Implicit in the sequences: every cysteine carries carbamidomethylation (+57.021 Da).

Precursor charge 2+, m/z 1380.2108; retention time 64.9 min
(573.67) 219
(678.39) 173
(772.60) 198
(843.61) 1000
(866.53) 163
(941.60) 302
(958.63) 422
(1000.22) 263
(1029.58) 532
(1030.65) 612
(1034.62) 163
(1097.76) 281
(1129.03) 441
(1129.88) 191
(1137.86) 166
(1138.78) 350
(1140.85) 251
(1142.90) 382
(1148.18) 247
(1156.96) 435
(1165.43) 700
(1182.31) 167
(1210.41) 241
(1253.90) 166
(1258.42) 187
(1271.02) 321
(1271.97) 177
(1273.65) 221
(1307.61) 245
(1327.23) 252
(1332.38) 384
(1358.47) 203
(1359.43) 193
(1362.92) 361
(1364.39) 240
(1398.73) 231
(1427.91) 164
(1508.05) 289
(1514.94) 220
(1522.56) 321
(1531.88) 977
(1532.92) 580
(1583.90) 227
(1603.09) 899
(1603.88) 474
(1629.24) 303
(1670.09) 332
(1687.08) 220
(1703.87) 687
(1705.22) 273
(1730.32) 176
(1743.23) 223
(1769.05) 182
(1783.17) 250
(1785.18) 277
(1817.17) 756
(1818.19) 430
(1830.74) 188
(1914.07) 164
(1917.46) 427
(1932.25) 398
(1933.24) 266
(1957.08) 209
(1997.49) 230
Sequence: MLADLAVNDLTAFNQLADAAKAQLNK
P(correct): 99%
Modifications: none
Elemental formula: C120H199N33O39S
Theoretical neutral mass: 2758.4324 Da
Precursor mass error: -9.2 ppm
Bonds covered: 14 of 25
Protein: Large ribosomal subunit protein bL20 (rplT, P55873)
Position in protein: 94-119
Taxon: Bacillus subtilis
Observed mass: 2758.407 Da
Residues whose order the peaks leave open: M1-L2, A3-D4, L5-N8, F13-N14, A20-K21, A22-K26
Annotated peaks:
(573.67) 219 "y5"
(678.39) 173 "none"
(772.60) 198 "y7"
(843.61) 1000 "y8"
(866.53) 163 "none"
(941.60) 302 "none"
(958.63) 422 "y9"
(1000.22) 263 "none"
(1029.58) 532 "y10"
(1030.65) 612 "none"
(1034.62) 163 "none"
(1097.76) 281 "none"
(1129.03) 441 "none"
(1129.88) 191 "none"
(1137.86) 166 "none"
(1138.78) 350 "none"
(1140.85) 251 "b11-NH3"
(1142.90) 382 "y11"
(1148.18) 247 "none"
(1156.96) 435 "none"
(1165.43) 700 "y22 2+"
(1182.31) 167 "none"
(1210.41) 241 "none"
(1253.90) 166 "y12-NH3"
(1258.42) 187 "y24 2+"
(1271.02) 321 "y12"
(1271.97) 177 "y12 13C"
(1273.65) 221 "none"
(1307.61) 245 "none"
(1327.23) 252 "none"
(1332.38) 384 "none"
(1358.47) 203 "none"
(1359.43) 193 "none"
(1362.92) 361 "none"
(1364.39) 240 "none"
(1398.73) 231 "none"
(1427.91) 164 "none"
(1508.05) 289 "none"
(1514.94) 220 "y14-NH3"
(1522.56) 321 "none"
(1531.88) 977 "y14"
(1532.92) 580 "y14 13C"
(1583.90) 227 "none"
(1603.09) 899 "y15"
(1603.88) 474 "none"
(1629.24) 303 "none"
(1670.09) 332 "none"
(1687.08) 220 "y16-NH3"
(1703.87) 687 "y16"
(1705.22) 273 "none"
(1730.32) 176 "none"
(1743.23) 223 "none"
(1769.05) 182 "none"
(1783.17) 250 "none"
(1785.18) 277 "none"
(1817.17) 756 "y17"
(1818.19) 430 "y17 13C"
(1830.74) 188 "none"
(1914.07) 164 "y18-H2O"
(1917.46) 427 "none"
(1932.25) 398 "y18"
(1933.24) 266 "y18 13C"
(1957.08) 209 "none"
(1997.49) 230 "none"

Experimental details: Source species: Bacillus subtilis subsp. subtilis str. 168. The sample: strain: 168 trp+; material: cells (intracellular proteins); extract: Arg-C digest; method: LTQ Orbitrap Elite, CID. Frag. method: CID. Low-resolution MS/MS; allow 0.5 m/z on fragment masses.